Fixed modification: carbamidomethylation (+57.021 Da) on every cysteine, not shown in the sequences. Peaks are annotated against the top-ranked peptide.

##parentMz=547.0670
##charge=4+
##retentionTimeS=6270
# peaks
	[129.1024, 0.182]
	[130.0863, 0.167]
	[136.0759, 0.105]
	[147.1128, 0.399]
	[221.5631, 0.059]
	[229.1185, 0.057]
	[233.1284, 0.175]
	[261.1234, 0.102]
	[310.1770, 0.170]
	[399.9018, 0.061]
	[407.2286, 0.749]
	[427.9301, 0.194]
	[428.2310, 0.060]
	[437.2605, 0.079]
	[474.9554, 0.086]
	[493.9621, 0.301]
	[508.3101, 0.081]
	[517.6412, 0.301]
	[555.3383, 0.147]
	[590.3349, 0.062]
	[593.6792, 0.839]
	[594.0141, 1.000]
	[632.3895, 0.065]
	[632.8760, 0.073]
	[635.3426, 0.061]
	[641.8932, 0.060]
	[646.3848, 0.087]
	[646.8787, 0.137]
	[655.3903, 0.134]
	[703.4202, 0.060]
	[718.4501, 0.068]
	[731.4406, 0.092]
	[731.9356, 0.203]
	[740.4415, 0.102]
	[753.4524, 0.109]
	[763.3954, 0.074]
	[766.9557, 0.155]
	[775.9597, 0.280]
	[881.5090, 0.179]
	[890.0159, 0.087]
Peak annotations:
| m/z | ion |
|---|---|
| 147.1128 | y1 +K |
| 310.1770 | y2 +Y |
| 407.2286 | y3 +P |
| 635.3426 | y5 +LD |
| 763.3954 | y7 +GA |
| 428.2310 | b3 +DRR |
| 655.3903 | b11++ |
| 437.2605 | b11+++ |
| 474.9554 | b12+++ +L |
| 740.4415 | b13++ +G |
| 493.9621 | b13+++ |
| 775.9597 | b14++ +A |
| 517.6412 | b14+++ |
| 555.3383 | b15+++ +L |
| 890.0159 | b16++ +D |
| 593.6792 | b16+++ |
| 129.1024 | y1-H2O |
| 130.0863 | y1-NH3 |
| 590.3349 | b10-NH3++ |
| 646.3848 | b11-H2O++ |
| 646.8787 | b11-NH3++ |
| 703.4202 | b12-NH3++ |
| 731.4406 | b13-H2O++ |
| 731.9356 | b13-NH3++ |
| 766.9557 | b14-H2O++ |
| 881.5090 | b16-NH3++ |
| 229.1185 | internal-LD |
| 233.1284 | internal-PY-CO |
| 261.1234 | internal-PY |
| 136.0759 | immonium Y |
| 594.0141 | b16+++ M+1 |
Best candidate: DRRETIRVLGLLGALDPYK [0.99]
Calculated monoisotopic mass: 2184.2379 Da; Matched intensity: 90%; Backbone bonds with an ion: 9 of 18; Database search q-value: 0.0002; Order taken from the database: D1-R3, E4-L11

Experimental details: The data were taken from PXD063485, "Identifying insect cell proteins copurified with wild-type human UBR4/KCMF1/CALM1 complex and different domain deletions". The specimen is from Trichoplusia ni. Sample conditions: strain: High Five cells; material: purified recombinant human UBR4/KCMF1/CALM1 complex with copurified insect proteins; extract: HisTrap affinity and size-exclusion purification. Proteins were proteolysed with trypsin. Mass spectrometer: Orbitrap Exploris 480. Fragmentation method: HCD.